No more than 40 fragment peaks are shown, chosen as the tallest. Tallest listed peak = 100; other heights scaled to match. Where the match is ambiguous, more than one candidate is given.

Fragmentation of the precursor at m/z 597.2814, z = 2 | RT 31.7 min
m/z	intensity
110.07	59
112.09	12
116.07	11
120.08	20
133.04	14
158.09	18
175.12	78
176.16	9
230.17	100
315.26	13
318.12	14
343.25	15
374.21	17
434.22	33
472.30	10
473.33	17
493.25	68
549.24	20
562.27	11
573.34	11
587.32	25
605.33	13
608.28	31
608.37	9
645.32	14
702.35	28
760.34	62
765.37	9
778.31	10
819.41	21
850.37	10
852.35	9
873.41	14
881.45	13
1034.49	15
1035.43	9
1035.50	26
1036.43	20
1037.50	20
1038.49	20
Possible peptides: {"[TMT6plex]-WNDDVC[Carbamidomethyl]R": "98%"}
Mods: a TMT 6/10/11-plex tag on the N-terminus and carbamidomethylation on C6 | Calculated mass: 1192.5498 Da | Error: -1.3 ppm | Bonds covered: 4 of 6 | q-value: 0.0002 | Protein match: Asialoglycoprotein receptor 1 (Asgr1, P34927) | Residues: 263-269 | Measured neutral mass: 1192.548 Da
Ions assigned: imm(R-NH3) at 112.09, imm(C(cam)) at 133.04, y1-NH3+ at 158.09, y1+ at 175.12, tag ion at 230.17, y2-NH3+ at 318.12, y3+ at 434.22, y4+ at 549.24, b3+ at 645.32, b4+ at 760.34, y6+ at 778.31

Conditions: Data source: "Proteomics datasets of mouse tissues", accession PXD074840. The origin of the sample is Mus musculus. Sample details: strain: C57BL/6N; sex: male and female mixed in TMT set. Proteolysis: trypsin. The spectra come from Orbitrap Exploris 240, and fragmentation was by HCD.